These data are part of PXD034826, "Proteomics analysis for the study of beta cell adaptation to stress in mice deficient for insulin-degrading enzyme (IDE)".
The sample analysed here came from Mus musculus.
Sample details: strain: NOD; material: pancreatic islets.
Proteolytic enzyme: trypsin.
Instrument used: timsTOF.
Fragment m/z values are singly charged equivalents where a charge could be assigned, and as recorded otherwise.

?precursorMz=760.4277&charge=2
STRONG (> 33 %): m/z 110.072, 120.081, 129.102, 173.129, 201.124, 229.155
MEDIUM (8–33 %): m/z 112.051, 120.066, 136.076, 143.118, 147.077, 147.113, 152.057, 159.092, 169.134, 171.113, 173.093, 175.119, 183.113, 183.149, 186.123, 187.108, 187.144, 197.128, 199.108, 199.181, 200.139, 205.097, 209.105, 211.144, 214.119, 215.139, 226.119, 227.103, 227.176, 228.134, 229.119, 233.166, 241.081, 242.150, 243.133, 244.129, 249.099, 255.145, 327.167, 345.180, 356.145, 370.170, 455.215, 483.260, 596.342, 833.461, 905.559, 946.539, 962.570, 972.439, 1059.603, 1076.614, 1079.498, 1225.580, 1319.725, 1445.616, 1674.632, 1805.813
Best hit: TVSGVNGPLVILDHV 99%
Molecular formula: C68H114N18O21; Error: +0.2 ppm; Intensity explained: 37%; Cleavages seen: 9 of 14; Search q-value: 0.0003; Protein match: V-type proton ATPase subunit B, brain isoform (Atp6v1b2, P62814); Protein's organism: Mus musculus; Cleavage: one end was not made by the enzyme; Order not shown by the fragments: T1-V2, S3-G4, P8-V10, H14-V15
Fragment matches: Imm-H (110.07); a2 (173.13); b2-18 (183.11); b2 (201.12); internal-VSG-18 (226.12); internal-VSG (244.13); y2 (255.15); b4-18 (327.17); b4 (345.18); y3 (370.17); y4 (483.26); y5 (596.34); y8 (905.56); y9 (962.57); y10-17 (1059.60); y10 (1076.61); y13 (1319.73)